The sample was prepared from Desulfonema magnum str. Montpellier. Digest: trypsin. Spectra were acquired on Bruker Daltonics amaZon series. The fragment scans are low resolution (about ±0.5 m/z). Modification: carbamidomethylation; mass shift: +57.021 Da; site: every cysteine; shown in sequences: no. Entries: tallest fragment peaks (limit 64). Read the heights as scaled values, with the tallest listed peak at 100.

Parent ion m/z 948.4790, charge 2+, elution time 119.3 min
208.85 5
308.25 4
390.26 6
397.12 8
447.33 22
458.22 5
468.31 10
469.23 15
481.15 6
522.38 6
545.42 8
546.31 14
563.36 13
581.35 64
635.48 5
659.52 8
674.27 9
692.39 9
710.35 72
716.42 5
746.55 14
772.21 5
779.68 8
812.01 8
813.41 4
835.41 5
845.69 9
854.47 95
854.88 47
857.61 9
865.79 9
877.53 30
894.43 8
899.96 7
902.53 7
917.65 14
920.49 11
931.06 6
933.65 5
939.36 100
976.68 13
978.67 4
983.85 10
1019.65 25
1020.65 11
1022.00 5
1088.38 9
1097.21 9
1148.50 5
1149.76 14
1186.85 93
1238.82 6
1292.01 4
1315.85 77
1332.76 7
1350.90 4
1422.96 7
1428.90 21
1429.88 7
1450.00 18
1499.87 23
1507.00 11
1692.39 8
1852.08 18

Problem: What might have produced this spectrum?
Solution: TSHAAIEPLVMSLVGTNR - near certain

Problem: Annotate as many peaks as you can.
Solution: 939.36 precursor-H2O++ | 854.47 y16++ | 1186.85 y11 | 1315.85 y12 | 710.35 b7 | 581.35 b6 | 877.53 y8 | 1019.65 b10 | 1499.87 y14 | 447.33 y4 | 1428.90 y13 | 1450.00 b14 | 546.31 y5 | 746.55 y7 | 563.36 b6-H2O | 976.68 y9 | 1020.65 b10 13C | 1507.00 b15 | 920.49 b9 | 468.31 b5 | 692.39 b7-H2O | 845.69 y16-H2O++ | 397.12 b4 | 779.68 a8 | 659.52 y6 | 545.42 y10++ | 1429.88 y13 13C | 1332.76 b13-H2O | 902.53 b9-H2O | 390.26 y3 | 308.25 b3-H2O | 1350.90 b13

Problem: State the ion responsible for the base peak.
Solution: Peak at m/z 939.36, assigned precursor-H2O++: the whole peptide after loss of water.